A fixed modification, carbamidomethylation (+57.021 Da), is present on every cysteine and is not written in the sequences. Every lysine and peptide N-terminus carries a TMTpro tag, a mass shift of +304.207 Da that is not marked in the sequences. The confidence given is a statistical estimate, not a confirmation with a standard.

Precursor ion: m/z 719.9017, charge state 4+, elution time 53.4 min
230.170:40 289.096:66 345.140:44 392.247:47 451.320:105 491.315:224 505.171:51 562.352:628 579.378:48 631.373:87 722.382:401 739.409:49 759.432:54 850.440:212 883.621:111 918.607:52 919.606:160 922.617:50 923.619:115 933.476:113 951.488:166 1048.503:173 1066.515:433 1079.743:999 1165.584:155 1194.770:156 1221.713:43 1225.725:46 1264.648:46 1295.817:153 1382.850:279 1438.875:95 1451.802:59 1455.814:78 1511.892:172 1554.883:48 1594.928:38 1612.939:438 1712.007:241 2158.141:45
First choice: SVACQTDVVTESTDPVKK (prob. 0.99)
Mods: only the fixed ones
Theoretical neutral mass: 2875.5783 Da
Matched intensity: 84%
Bonds covered: 16 of 17
Neutral mass: 2875.578 Da
Order not shown by the fragments: P15-V16
Explained peaks:
451.320: y1
883.621: y2
1079.743: y4
1194.770: y5
1295.817: y6
1382.850: y7
1511.892: y8
1612.939: y9
1712.007: y10
392.247: b1
491.315: b2
562.352: b3
722.382: b4
850.440: b5
951.488: b6
1066.515: b7
1165.584: b8
1264.648: b9
1594.928: y9-H2O
933.476: b6-H2O
1048.503: b7-H2O
289.096: internal CQ
345.140: internal QTD
505.171: internal CQTD

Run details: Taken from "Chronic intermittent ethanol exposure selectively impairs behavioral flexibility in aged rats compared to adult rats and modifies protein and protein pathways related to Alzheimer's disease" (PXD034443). Sampled organism(s): Rattus norvegicus. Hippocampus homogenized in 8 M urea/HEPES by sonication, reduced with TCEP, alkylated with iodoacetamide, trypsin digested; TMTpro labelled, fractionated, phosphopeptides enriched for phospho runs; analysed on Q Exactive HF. Experimental condition: material: hippocampus; time: aged (70 weeks old at start); tmt mix: ethanol gavage and water gavage rats; fraction: 24. The peptides result from digestion with trypsin. The instrument used was Q Exactive HF.